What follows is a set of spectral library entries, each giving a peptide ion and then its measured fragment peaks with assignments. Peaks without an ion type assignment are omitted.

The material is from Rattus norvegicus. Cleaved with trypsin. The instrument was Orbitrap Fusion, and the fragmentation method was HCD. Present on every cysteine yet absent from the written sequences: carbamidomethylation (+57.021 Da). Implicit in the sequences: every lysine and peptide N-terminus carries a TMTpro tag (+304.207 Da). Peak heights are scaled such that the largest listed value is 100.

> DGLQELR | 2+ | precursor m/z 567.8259
mz=157.108 int=3 = y1-H2O
mz=158.092 int=14 = y1-NH3
mz=175.119 int=58 = y1
mz=242.150 int=3 = internal LQ
mz=258.109 int=7 = internal QE
mz=271.176 int=14 = y2-NH3
mz=288.203 int=77 = y2
mz=299.171 int=4 = internal GLQ
mz=305.214 int=11 = cleaved tag
mz=371.193 int=4 = internal LQE
mz=400.219 int=3 = y3-NH3
mz=417.246 int=4 = y3
mz=420.241 int=19 = b1
mz=428.214 int=5 = internal GLQE
mz=477.263 int=19 = b2
mz=528.278 int=3 = y4-NH3
mz=545.305 int=3 = y4
mz=562.352 int=9 = a3
mz=590.347 int=24 = b3
mz=698.383 int=3 = y6-NH3
mz=715.409 int=100 = y6
mz=718.405 int=20 = b4
mz=819.452 int=6 = a5
mz=847.448 int=25 = b5
ID confidence: secure

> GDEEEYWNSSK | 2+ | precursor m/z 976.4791
mz=136.076 int=2 = imm(Y)
mz=159.092 int=3 = imm(W)
mz=305.214 int=23 = cleaved tag
mz=362.236 int=6 = b1
mz=451.320 int=100 = y1
mz=477.262 int=31 = b2
mz=538.352 int=19 = y2
mz=578.310 int=4 = a3
mz=606.305 int=11 = b3
mz=625.383 int=23 = y3
mz=707.352 int=7 = a4
mz=722.399 int=4 = y4-NH3
mz=735.347 int=20 = b4
mz=739.426 int=24 = y4
mz=836.395 int=8 = a5
mz=864.390 int=32 = b5
mz=925.505 int=15 = y5
mz=967.475 int=3 = p-H2O^2
mz=967.967 int=7 = p-NH3^2
mz=999.458 int=13 = a6
mz=1027.453 int=30 = b6
mz=1088.568 int=9 = y6
mz=1185.537 int=7 = a7
mz=1213.532 int=11 = b7
mz=1217.615 int=5 = y7
mz=1327.575 int=8 = b8
mz=1475.699 int=3 = y9
ID confidence: secure